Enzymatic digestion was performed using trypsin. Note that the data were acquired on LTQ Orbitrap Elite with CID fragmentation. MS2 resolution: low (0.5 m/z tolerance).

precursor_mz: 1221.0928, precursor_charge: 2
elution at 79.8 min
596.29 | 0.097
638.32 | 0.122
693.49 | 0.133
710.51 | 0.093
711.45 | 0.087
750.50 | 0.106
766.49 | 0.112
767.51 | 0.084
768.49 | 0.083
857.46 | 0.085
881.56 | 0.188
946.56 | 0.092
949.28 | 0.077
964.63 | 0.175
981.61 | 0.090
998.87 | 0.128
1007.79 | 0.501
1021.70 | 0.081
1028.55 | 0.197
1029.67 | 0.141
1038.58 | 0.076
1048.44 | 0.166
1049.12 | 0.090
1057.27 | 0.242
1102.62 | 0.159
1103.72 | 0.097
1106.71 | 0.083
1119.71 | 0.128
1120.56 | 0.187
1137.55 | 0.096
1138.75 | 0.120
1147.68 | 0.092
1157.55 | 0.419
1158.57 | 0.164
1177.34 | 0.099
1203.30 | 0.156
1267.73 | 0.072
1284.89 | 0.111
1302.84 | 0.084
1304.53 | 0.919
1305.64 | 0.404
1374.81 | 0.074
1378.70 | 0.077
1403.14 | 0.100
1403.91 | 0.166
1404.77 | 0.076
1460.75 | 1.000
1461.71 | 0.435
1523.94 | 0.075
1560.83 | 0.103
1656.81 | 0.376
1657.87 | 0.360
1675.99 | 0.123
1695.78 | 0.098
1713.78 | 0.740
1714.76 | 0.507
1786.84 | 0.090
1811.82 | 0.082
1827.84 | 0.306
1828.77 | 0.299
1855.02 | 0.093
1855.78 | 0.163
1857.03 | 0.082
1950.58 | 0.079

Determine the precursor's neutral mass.
Neutral mass: 2440.171 Da; formula: (m/z − 1.00728) × 2.

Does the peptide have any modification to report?
Negative.

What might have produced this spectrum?
AGTVVWNGPVGVFEFDQFGEGTK, very strong

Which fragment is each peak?
596.29 = b6-H2O | 638.32 = y6 | 693.49 = y12-H2O(2+) | 710.51 = b7-H2O | 766.49 = y7 | 857.46 = y16(2+) | 881.56 = y8 | 964.63 = b10-NH3 | 981.61 = b10 | 1007.79 = y18(2+) | 1028.55 = y9 | 1029.67 = y9 M+1 | 1038.58 = b11 | 1057.27 = y19(2+) | 1106.71 = y20(2+) | 1119.71 = b12-H2O | 1120.56 = b12-NH3 | 1137.55 = b12 | 1157.55 = y10 | 1158.57 = y10 M+1 | 1267.73 = b13-NH3 | 1304.53 = y11 | 1305.64 = y11 M+1 | 1460.75 = y13 | 1461.71 = y13 M+1 | 1560.83 = b15 | 1656.81 = y15 | 1657.87 = y15 M+1 | 1675.99 = b16 | 1713.78 = y16 | 1714.76 = y16 M+1 | 1786.84 = b17-NH3 | 1827.84 = y17 | 1828.77 = y17 M+1

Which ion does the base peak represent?
The signal at m/z 1460.75 corresponds to y13, namely the last 13 residues (GVFEFDQFGEGTK), charge 1+.